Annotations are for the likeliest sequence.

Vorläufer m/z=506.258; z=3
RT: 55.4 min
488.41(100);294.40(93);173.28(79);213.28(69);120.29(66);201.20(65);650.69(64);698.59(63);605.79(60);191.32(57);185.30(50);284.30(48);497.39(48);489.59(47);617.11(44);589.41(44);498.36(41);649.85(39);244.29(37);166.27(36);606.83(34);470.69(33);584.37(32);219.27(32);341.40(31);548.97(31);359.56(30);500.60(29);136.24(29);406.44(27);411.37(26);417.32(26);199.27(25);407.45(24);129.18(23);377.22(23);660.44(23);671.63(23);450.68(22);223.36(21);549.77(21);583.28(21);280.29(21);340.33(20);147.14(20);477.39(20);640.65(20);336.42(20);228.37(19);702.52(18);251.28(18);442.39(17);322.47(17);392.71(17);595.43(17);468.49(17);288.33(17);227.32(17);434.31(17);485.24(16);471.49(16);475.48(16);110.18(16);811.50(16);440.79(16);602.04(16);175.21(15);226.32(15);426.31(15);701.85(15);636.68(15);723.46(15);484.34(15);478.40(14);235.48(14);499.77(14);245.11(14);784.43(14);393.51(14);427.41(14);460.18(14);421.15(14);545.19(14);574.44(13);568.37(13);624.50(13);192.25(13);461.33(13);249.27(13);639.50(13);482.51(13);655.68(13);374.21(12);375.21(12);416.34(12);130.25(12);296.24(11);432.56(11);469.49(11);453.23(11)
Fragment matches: 175.21 y1 +R; 288.33 y2 +L; 417.32 y3 +E; 488.41 y4 +A; 589.41 y5 +T; 660.44 y6 +A; 548.97 y10 2+; 584.37 y11 2+ +A; 649.85 y12 2+ +M; 723.46 y13 2+ +F; 219.27 b2 +AF; 421.15 b4 +MA; 336.42 b6 2+ +HL; 191.32 a2; 500.60 precursor-H2O 3+; 110.18 immonium H; 120.29 immonium F
Peptide call: AFMAHLADATAELR 99%
Modifications: none; Theoretical neutral mass: 1515.7504 Da; Explained intensity: 22%; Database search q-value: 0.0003; Source protein: Retinitis pigmentosa 1-like 1 protein (Rp1l1, Q8CGM2); Species: Mus musculus

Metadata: The study covers Homo sapiens and Mus musculus. Conditions of this sample: genotype: Abca4-/-Rdh8-/- double knockout; material: retina. The proteins were cleaved with trypsin. MS/MS on Orbitrap Fusion Lumos, fragmentation by HCD. Fragment masses are of low resolution, good to about 0.5 m/z.